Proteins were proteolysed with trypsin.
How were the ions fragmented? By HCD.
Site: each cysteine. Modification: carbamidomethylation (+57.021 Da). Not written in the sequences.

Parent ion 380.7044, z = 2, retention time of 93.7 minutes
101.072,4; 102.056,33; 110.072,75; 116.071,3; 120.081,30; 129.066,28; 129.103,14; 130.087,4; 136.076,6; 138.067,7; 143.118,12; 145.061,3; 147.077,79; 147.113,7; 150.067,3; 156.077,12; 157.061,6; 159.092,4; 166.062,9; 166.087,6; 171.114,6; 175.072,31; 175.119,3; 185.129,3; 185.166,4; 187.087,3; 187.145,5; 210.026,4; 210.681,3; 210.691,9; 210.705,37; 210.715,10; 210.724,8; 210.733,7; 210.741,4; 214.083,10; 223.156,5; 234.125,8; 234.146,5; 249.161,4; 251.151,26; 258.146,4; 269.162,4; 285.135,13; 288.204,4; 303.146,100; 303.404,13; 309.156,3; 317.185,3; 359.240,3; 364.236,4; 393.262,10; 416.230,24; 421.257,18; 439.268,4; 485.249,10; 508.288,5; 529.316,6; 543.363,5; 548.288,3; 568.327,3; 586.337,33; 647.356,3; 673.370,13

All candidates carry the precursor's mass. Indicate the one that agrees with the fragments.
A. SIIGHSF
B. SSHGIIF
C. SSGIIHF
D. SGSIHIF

Choice C, SSGIIHF. Looking at matched b and y ions, we get 3 for A, 4 for B, 7 for C and 5 for D.

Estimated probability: 99%
Matched peaks: 166.087 = y1 | 303.146 = y2 | 416.230 = y3 | 529.316 = y4 | 586.337 = y5 | 673.370 = y6 | 175.072 = b2 | 285.135 = y2-H2O | 157.061 = b2-H2O | 214.083 = b3-H2O | 147.077 = a2 | 143.118 = int(GI-CO) | 145.061 = int(SG) | 171.114 = int(GI) | 223.156 = int(IH-CO) | 251.151 = int(IH) | 258.146 = int(SGI) | 364.236 = int(IIH) | 421.257 = int(GIIH) | 110.072 = imm(H) | 120.081 = imm(F)